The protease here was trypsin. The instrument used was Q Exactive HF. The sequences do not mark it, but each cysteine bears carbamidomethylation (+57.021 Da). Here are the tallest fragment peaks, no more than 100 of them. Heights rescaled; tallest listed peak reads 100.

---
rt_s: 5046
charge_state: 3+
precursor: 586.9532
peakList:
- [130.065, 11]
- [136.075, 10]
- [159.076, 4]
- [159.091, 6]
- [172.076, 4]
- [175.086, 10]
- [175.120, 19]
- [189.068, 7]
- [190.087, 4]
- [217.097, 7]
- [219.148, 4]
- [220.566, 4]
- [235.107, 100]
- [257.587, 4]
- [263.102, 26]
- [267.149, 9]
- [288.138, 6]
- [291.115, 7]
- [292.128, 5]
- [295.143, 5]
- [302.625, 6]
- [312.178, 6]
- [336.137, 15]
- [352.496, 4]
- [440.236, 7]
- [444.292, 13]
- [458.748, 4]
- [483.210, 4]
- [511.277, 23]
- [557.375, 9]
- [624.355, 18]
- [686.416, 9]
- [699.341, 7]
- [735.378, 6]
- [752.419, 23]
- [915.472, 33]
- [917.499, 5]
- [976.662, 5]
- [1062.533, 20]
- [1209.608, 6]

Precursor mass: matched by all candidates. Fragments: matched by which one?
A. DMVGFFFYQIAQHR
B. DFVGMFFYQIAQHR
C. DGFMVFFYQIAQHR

Best fit: B

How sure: 99%
Fragment matches:
* 235.107 = a2
* 915.472 = y7
* 263.102 = b2
* 511.277 = y4
* 752.419 = y6
* 1062.533 = y8
* 175.120 = y1
* 624.355 = y5
* 336.137 = int GMF
* 136.075 = imm. Y
* 267.149 = int FF-CO
* 440.236 = y3
* 699.341 = y11++
* 189.068 = int GM
* 735.378 = y6-NH3
* 312.178 = y2
* 288.138 = int VGM
* 1209.608 = y9
* 295.143 = int FF
* 292.128 = int YQ